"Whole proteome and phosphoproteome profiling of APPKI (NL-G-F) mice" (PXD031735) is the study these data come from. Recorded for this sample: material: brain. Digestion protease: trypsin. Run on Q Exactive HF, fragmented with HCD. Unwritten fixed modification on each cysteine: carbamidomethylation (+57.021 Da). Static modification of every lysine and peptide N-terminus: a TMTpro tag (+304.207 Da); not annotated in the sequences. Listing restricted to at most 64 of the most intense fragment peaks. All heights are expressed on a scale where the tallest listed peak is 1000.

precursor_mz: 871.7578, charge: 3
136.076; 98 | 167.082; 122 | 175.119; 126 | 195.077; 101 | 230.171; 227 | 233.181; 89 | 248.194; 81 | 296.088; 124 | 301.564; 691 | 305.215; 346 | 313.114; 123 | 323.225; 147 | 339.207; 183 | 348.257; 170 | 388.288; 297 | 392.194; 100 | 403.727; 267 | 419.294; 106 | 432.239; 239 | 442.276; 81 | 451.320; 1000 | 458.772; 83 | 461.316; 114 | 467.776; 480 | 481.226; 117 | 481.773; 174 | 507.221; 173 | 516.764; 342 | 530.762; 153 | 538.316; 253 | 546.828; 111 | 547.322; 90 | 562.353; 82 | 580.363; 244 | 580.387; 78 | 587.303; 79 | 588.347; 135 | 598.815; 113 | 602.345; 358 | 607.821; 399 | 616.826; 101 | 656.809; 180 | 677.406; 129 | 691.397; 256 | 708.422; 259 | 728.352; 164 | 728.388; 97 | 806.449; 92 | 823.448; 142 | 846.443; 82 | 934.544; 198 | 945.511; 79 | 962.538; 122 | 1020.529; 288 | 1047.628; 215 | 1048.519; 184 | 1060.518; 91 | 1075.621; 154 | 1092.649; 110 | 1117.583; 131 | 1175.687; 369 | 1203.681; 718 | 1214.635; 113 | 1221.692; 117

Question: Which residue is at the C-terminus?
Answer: Lysine, i.e. K.

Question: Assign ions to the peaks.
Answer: y_1 = 451.320, y_2 = 580.363, y_3 = 708.422, y_4 = 823.448, y_8(2+) = 656.809, b_1 = 461.316, b_5(2+) = 481.226, b_6 = 1060.518, b_6(2+) = 530.762, b_7(2+) = 587.303, y_2-18 = 562.353, y_3-17 = 691.397, y_6-98 = 1020.529, y_7-98 = 1117.583, y_8-98 = 1214.635, y_8-98(2+) = 607.821, y_10-98(2+) = 728.388, b_3-98 = 677.406, b_3-98(2+) = 339.207, b_4-98 = 806.449, b_4-98(2+) = 403.727, b_5-98(2+) = 432.239, b_6-98 = 962.538, b_6-98(2+) = 481.773, b_7-98 = 1075.621, b_7-98(2+) = 538.316, b_8-98 = 1203.681, b_8-98(2+) = 602.345, a_2 = 580.387, whole tag = 305.215

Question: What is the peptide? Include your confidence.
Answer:
  RFS(+79.97)EGVLQPPS(+79.97)QDQEK (confident)

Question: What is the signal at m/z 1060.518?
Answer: The peak at m/z 1060.518 is b_6: the first 6 residues (RFSEGV), charge 1+.

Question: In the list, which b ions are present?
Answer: b1, b5, b6 and b7.

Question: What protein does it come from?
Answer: 182 kDa tankyrase-1-binding protein (Tnks1bp1, P58871), residues 427 to 442.